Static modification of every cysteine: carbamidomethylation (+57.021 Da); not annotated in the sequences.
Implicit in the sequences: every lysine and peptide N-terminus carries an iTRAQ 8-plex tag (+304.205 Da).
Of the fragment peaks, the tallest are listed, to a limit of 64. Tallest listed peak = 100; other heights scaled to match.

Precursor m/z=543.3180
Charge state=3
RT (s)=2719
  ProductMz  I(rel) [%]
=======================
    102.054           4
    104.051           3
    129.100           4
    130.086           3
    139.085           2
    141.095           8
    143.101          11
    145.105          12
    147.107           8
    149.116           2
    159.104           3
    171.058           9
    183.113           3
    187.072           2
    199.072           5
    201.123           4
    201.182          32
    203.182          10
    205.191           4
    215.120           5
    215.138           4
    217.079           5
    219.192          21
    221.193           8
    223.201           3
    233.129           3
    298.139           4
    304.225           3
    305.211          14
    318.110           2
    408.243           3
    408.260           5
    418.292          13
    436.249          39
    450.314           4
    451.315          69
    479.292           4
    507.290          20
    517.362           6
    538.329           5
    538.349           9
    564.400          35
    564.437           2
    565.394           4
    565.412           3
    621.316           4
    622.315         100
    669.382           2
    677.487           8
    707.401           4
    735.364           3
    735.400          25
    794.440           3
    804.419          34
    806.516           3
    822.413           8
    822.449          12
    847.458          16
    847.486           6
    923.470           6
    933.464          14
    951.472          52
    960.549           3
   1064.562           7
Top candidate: MADLSELLK
P(correct): 0.99
Not ruled out: none in contention
Explained intensity: 65% | Taxon: Mus musculus | Measured neutral mass: 1626.932 Da
Interpreted peaks: 622.315 is b3+; 451.315 is y1+; 951.472 is b6+; 436.249 is b1+; 564.400 is y2+; 804.419 is b5-H2O+; 735.400 is b4+; 507.290 is b2+; 933.464 is b6-H2O+; 305.211 is tag ion; 822.449 is b5+; 677.487 is y3+; 1064.562 is b7+; 217.079 is int. SE; 199.072 is int. SE-H2O; 408.260 is a1+; 201.123 is int. LS; 102.054 is immonium E; 707.401 is a4+; 479.292 is a2+; 794.440 is a5+; 104.051 is immonium M; 183.113 is int. LS-H2O; 806.516 is y4+; 187.072 is int. AD

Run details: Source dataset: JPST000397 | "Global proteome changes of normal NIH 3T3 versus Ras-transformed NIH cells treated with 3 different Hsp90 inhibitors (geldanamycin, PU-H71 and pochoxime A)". The sample was sourced from Mus musculus. Sample details: material: cultured fibroblast cells; time: 24 h treatment; medium: DMEM with 10% fetal bovine serum; mixed in run: normal NIH-3T3 and Ras-transformed NIH-3T3 cells treated with vehicle (DMSO), geldanamycin, PU-H71 or pochoxime A. Digested with trypsin. Instrument of acquisition: TripleTOF 5600.